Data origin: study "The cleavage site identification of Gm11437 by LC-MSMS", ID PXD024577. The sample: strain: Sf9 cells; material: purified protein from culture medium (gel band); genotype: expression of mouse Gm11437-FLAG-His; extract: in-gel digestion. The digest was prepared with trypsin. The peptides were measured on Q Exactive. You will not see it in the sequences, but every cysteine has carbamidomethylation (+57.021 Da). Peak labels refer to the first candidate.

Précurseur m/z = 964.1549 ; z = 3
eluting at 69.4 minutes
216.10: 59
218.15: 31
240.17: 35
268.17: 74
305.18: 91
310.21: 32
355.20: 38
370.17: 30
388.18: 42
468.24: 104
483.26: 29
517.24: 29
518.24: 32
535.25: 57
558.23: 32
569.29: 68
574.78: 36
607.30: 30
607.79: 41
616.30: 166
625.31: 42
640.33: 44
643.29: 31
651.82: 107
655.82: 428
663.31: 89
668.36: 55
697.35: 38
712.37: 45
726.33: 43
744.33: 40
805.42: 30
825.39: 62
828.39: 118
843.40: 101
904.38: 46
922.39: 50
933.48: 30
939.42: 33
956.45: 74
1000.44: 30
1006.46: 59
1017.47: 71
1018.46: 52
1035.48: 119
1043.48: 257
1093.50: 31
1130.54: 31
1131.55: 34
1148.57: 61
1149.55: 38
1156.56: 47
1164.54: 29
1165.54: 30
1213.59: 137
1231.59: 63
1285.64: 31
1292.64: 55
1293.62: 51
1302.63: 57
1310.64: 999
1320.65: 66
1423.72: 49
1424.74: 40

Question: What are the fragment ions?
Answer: 218.15: y2; 305.18: y3; 468.24: y4; 668.36: y6; 828.39: y7; 956.45: y8; 1043.48: y9; 1156.56: y10; 1213.59: y11; 607.30: y11++; 1310.64: y12; 655.82: y12++; 1423.72: y13; 712.37: y13++; 388.18: b4; 535.25: b5; 663.31: b6; 922.39: b9; 1035.48: b10; 1148.57: b11; 1320.65: b13; 939.42: y8-NH3; 1292.64: y12-H2O; 1293.62: y12-NH3; 370.17: b4-H2O; 517.24: b5-H2O; 904.38: b9-H2O; 1017.47: b10-H2O; 1018.46: b10-NH3; 1130.54: b11-H2O; 1131.55: b11-NH3; 1231.59: b12-H2O; 1302.63: b13-H2O; 216.10: SQ internal; 268.17: LPG internal; 355.20: PGIS internal; 483.26: PGISQ internal; 643.29: PGISQC internal

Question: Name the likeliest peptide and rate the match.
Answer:
#1 ATSQFQN(deam)GSLLTAFLPGISQCTVYSAK, probability 0.95

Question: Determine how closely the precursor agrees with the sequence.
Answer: theoretical_mz=964.1479; error=+7.3 ppm.

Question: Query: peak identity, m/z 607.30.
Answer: The ion y11++ accounts for m/z 607.30: the last 11 residues (GISQCTVYSAK), charge 2+.

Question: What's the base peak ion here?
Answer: m/z 1310.64 is labelled y12, which refers to the last 12 residues (PGISQCTVYSAK), charge 1+.